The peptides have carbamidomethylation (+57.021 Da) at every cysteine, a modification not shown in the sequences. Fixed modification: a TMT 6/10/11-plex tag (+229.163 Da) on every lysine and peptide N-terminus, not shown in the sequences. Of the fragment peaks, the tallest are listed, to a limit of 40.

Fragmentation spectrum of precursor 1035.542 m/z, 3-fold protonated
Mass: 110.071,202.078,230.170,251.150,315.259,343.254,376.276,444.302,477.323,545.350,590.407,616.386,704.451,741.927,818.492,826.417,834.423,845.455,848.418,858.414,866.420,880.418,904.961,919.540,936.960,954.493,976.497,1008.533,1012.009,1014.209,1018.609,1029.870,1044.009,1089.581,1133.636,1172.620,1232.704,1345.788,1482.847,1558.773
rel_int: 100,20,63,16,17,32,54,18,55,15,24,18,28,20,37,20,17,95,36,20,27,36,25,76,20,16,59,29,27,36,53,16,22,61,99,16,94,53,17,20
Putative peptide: LTTSNDMLMGSNQHLVDVTNNLTK - very strong
PTMs: only the fixed ones | Formula: C125[13C]8H224N34[15N]2O44S2 | Calculated mass: 3103.6048 Da | Share of listed intensity explained: 64% | Observed mass: 3103.604 Da | Peptide ends: one end was not made by the enzyme
Assigned peaks: 110.071 = immonium H, 1133.636 = y(8), 1232.704 = y(9), 919.540 = y(6), 230.170 = intact tag, 477.323 = y(2), 376.276 = y(1), 1345.788 = y(10), 1018.609 = y(7), 818.492 = y(5), 880.418 = b(14)^2+, 343.254 = b(1), 704.451 = y(4), 590.407 = y(3), 1044.009 = b(17)^2+, 741.927 = y(11)^2+, 936.960 = b(15)^2+, 444.302 = b(2), 1482.847 = y(11), 315.259 = a(1), 251.150 = int HL, 1029.870 = precursor-17^3+, 545.350 = b(3)

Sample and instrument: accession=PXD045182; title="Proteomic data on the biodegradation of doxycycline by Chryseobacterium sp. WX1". Sample organism: Chryseobacterium sp. P567. Sample conditions: strain: WX1; material: cells; time: 24 h; medium: doxycycline degradation medium. Protease used: trypsin. The measurements used Orbitrap Exploris 480 as the mass spectrometer and HCD for fragmentation.